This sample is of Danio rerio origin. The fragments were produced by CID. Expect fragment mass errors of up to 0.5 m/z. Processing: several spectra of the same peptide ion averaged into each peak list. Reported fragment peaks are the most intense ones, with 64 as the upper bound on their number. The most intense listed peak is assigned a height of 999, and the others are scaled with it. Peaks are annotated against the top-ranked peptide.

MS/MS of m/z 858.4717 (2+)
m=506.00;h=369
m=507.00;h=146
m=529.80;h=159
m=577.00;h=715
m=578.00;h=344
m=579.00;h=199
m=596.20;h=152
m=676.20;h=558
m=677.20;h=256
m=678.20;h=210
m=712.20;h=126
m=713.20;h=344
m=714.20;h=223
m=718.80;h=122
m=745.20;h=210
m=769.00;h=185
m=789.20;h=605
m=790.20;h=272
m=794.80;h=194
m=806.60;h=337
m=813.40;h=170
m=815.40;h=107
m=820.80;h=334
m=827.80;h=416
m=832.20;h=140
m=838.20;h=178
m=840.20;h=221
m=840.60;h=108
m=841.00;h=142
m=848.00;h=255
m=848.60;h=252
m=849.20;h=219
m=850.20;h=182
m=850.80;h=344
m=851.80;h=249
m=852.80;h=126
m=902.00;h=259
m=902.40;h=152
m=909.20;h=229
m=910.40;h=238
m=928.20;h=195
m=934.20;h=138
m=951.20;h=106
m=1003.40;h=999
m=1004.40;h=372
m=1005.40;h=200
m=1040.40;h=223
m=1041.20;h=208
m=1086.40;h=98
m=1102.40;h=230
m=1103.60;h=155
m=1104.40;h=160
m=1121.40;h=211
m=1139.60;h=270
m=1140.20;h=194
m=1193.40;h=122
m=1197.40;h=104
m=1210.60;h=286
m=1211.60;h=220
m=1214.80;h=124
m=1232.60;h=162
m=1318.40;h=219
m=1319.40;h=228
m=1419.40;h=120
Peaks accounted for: y4 at 506.00, y5 at 577.00, y6 at 676.20, y7 at 789.20, y8 at 902.40, y9 at 1003.40, y10 at 1102.40, b7 at 713.20, b10 at 1040.40, b11 at 1139.60, b12 at 1210.60, b6-H2O at 596.20, b9-NH3 at 910.40, b11-H2O at 1121.40, y4 iso1 at 507.00, y5 iso1 at 578.00, y6 iso1 at 677.20, y7 iso1 at 790.20, y9 iso1 at 1004.40, y10 iso1 at 1103.60, b12 iso1 at 1211.60
Proposed sequence: SPLTSQVTLLVAEMAR
Confidence: almost certain, 99%
Not ruled out: nothing close
Mods: none
Molecular formula: C74H130N20O24S
Monoisotopic mass: 1714.9288 Da
Intensity explained: 46%
Cleavages seen: 7 of 15
Stretches of unproven order: S1-Q6, E13-R16